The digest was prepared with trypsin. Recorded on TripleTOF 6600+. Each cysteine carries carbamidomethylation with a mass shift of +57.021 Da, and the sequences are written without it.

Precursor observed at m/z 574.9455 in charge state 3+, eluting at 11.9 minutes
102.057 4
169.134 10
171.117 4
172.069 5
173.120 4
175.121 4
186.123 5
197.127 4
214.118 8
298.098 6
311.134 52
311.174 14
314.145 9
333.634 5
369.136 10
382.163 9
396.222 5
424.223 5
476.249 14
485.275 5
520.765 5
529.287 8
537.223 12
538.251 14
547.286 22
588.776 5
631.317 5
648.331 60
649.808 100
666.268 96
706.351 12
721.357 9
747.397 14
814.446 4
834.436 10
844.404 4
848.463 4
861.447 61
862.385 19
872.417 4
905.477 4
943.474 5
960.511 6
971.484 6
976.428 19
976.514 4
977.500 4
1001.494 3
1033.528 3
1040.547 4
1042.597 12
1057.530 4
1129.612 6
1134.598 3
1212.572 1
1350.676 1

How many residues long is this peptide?
It contains 16 residues.

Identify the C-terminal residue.
R, arginine.

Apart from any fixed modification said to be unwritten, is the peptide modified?
No modification to report.

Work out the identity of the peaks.
* 169.134 = internal-PV-CO
* 175.121 = y1
* 186.123 = internal-VN-CO
* 197.127 = internal-PV
* 214.118 = internal-VN
* 298.098 = b2
* 333.634 = b6²⁺
* 369.136 = b3
* 382.163 = b7²⁺
* 476.249 = y4
* 520.765 = y10-NH3²⁺
* 529.287 = y10²⁺
* 537.223 = b5
* 538.251 = b10²⁺
* 547.286 = y5
* 588.776 = b11²⁺
* 648.331 = y6
* 666.268 = b6
* 747.397 = y7
* 844.404 = y8-NH3
* 861.447 = y8
* 862.385 = b8
* 943.474 = y9-NH3
* 960.511 = y9
* 976.428 = b9
* 1040.547 = y10-NH3

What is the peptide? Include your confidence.
HCAPAEPVNVTASVDR
Estimated confidence: confident

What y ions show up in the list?
y1, y4, y5, y6, y7, y8, y9 and y10.

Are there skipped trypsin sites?
Missed sites: 0.